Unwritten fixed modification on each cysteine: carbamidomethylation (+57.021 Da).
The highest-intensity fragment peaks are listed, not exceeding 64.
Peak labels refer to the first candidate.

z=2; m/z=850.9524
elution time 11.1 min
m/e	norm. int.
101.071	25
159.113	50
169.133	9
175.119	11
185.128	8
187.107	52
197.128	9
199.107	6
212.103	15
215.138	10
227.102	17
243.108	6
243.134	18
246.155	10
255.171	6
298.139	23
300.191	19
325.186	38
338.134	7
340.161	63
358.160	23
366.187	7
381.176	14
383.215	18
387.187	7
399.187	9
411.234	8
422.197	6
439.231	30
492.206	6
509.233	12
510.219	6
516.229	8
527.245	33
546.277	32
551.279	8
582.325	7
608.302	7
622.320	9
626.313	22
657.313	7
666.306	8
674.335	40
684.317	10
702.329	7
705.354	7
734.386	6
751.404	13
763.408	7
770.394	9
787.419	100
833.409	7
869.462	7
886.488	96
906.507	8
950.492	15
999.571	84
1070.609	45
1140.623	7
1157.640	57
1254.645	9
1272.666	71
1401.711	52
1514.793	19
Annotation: 175.119 (y1 +R), 246.155 (y2 +A), 383.215 (y3 +H), 546.277 (y4 +Y), 674.335 (y5 +Q), 787.419 (y6 +L), 886.488 (y7 +V), 999.571 (y8 +L), 1070.609 (y9 +A), 1157.640 (y10 +S), 1272.666 (y11 +D), 1401.711 (y12 +E), 1514.793 (y13 +L), 187.107 (b2 +SV), 300.191 (b3 +L), 702.329 (b7), 366.187 (y3-NH3), 657.313 (y5-NH3), 770.394 (y6-NH3), 869.462 (y7-NH3), 1140.623 (y10-NH3), 1254.645 (y11-H2O), 684.317 (b7-H2O), 159.113 (a2), 185.128 (internal AL), 215.138 (internal LE-CO), 243.134 (internal LE), 358.160 (internal LED), 387.187 (internal DSAL), 101.071 (Q immonium)
Candidate sequences: {"SVLEDSALVLQYHAR": "firm, 99%"}
Precursor error: +0.5 ppm; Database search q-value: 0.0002; Observed mass: 1699.890 Da; Stretches of unproven order: S1-V2

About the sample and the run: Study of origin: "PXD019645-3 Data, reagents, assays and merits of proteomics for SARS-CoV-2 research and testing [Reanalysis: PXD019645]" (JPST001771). Recorded for this sample: material: cells. Digestion: trypsin. The instrument used was Orbitrap Fusion Lumos.